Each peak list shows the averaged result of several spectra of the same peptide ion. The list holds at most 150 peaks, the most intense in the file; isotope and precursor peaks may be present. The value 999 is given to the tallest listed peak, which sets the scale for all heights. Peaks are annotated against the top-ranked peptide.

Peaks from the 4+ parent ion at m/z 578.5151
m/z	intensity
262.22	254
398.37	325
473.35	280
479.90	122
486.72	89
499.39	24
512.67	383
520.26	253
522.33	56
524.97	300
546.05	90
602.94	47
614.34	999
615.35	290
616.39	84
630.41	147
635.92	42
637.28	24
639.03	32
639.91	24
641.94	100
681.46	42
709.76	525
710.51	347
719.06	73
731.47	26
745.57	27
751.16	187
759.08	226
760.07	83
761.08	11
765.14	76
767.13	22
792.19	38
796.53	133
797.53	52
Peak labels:
  262.22 y2 +SR
  520.26 y4 +EE
  398.37 y6^2 +M(ox)K
  473.35 y11^3
  681.46 y17^3
  499.39 b5
  614.34 b6 +D
  759.08 b13^2
  751.16 y12-98^2
  796.53 b8-98
  524.97 b10-98^2
  630.41 b11^2 or y5-18
  709.76 y11^2 or b13-98^2
  615.35 b6 iso1
  797.53 b8-98 iso1
Putative peptide: LRGTADVT(ph)HDLQEM(ox)KEESR (prob. 0.80); alternatively LRGTADVTHDLQEM(ox)KEES(ph)R (prob. 0.10)

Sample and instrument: The origin of the sample is Plasmodium falciparum. Fragmentation by CID. Fragments were measured at unit resolution, so match them within 0.5 m/z.